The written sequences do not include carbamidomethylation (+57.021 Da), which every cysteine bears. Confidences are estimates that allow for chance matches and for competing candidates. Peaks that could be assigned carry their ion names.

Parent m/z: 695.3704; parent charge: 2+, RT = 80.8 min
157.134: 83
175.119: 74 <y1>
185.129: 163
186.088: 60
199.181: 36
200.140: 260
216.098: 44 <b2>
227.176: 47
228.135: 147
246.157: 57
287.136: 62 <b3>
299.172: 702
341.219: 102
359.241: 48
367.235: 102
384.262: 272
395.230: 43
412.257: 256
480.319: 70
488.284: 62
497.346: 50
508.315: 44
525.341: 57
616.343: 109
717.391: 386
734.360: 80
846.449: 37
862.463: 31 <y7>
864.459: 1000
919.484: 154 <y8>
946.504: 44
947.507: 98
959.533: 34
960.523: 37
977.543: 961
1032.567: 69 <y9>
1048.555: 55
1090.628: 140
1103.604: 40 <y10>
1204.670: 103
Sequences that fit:
1) TNAALGFAQMLPR [90%]
Mods: none
Elemental formula: C61H100N18O17S
Error: +2.0 ppm
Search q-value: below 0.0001
Neutral mass: 1388.726 Da
Likely co-fragmented peptide: LANILFTQELAR/2 at m/z 694.90, with b2 = 185.129, y2 = 246.157, b3 = 299.172, y3 = 359.241, b4 = 412.257, y4 = 488.284, b5 = 525.341, y5 = 616.343, y6 = 717.391, y7 = 864.459, y8 = 977.543, y9 = 1090.628, y10 = 1204.670

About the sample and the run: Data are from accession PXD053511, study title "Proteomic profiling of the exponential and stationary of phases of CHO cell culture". The sample analysed here came from Cricetulus griseus. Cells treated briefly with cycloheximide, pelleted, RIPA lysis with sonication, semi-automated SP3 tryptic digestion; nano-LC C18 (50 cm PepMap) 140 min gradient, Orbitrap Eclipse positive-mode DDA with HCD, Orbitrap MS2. Digestion protease: trypsin. The mass spectrometer used was Orbitrap Eclipse, with HCD as the fragmentation method.